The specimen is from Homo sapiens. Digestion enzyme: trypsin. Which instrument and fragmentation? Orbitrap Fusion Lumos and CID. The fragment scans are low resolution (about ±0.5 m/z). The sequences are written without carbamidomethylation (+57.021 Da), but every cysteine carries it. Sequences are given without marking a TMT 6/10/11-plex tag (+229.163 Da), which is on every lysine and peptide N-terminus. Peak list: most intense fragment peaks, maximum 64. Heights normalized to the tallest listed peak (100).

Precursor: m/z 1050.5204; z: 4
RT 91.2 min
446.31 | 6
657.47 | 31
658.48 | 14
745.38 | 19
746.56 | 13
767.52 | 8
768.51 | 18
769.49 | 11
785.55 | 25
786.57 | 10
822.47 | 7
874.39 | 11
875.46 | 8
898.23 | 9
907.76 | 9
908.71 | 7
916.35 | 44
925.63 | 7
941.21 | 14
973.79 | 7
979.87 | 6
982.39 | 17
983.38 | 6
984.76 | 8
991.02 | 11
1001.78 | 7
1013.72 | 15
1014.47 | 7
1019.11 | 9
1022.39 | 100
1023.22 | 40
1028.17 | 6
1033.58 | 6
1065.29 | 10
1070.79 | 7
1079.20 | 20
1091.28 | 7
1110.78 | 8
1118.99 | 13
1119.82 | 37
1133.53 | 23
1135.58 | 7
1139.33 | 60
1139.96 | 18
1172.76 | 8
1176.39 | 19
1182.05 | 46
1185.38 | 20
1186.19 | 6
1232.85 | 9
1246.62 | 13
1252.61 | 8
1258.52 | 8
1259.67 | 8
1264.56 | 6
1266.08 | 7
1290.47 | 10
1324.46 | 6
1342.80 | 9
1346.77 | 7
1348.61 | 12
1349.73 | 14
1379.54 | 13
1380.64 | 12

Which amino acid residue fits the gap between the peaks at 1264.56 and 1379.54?
Measured gap 114.98 versus residue mass 115.03: a match to aspartate (D).

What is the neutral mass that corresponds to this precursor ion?
4198.052 Da; that is (m/z − 1.00728) times 4.

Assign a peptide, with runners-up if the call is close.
{"TDEAVECTEDELNNLGHPDNKEQTTDQPLAK": "confident"}

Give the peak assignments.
[(446.31, "b2"), (657.47, "y4"), (658.48, "y4+i"), (745.38, "b5"), (767.52, "y5-H2O"), (768.51, "y5-NH3"), (769.49, "y5-NH3+i"), (785.55, "y5"), (786.57, "y5+i"), (874.39, "b6"), (916.35, "y12(2+)"), (941.21, "y21(3+)"), (982.39, "b15(2+)"), (1022.39, "y23(3+) or y14(2+)"), (1079.20, "b17(2+)"), (1135.58, "b8"), (1139.33, "b26(3+)"), (1185.38, "b19(2+) or y27(3+)"), (1232.85, "y18(2+)"), (1264.56, "b9"), (1342.80, "y10-NH3"), (1379.54, "b10"), (1380.64, "b10+i")]

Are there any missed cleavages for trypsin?
1 missed: after K21.

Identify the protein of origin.
Mucosa-associated lymphoid tissue lymphoma translocation protein 1 (MALT1, Q9UDY8), residues 311 to 341.

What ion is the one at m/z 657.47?
The ion y4 gives the peak at m/z 657.47; it corresponds to the last 4 residues (PLAK), charge 1+.